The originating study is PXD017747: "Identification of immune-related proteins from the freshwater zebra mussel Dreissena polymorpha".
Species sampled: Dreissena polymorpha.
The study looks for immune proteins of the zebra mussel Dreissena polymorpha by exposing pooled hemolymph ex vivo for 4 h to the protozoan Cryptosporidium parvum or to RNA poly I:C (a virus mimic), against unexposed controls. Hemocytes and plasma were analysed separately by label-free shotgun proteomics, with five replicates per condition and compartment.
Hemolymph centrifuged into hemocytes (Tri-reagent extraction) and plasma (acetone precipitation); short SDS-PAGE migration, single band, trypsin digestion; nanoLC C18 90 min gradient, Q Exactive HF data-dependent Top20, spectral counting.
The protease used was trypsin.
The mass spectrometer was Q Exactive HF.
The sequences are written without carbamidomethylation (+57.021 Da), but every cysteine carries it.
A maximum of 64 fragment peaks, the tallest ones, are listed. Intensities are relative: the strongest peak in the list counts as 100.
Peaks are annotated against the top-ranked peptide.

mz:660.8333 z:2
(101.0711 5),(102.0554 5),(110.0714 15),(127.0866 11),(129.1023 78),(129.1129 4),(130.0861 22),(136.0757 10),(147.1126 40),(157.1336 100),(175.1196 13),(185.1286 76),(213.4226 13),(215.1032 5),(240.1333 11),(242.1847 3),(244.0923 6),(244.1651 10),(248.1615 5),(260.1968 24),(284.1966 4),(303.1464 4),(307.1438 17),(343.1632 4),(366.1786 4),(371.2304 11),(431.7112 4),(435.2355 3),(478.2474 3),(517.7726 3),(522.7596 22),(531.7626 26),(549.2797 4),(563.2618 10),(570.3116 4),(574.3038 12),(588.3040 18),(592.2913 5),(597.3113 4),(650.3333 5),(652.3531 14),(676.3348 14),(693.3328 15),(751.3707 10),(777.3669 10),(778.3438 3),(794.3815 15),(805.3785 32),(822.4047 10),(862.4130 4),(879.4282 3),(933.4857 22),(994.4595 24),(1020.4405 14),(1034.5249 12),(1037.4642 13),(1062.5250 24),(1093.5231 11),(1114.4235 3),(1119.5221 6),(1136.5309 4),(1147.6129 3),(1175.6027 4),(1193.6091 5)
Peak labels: [(147.11, "y1"), (307.14, "y2"), (478.25, "y3"), (592.29, "y4"), (693.33, "y5"), (794.38, "y6"), (1037.46, "y8"), (1136.53, "y9"), (185.13, "b2"), (284.20, "b3"), (129.10, "y1-H2O"), (130.09, "y1-NH3"), (777.37, "y6-NH3"), (1020.44, "y8-NH3"), (1119.52, "y9-NH3"), (157.13, "a2"), (343.16, "int. VDQ"), (101.07, "imm(Q)")]
Call: AIVDQTTNK[Carbamyl]CK 0.70
Precursor neutral mass: 1319.652 Da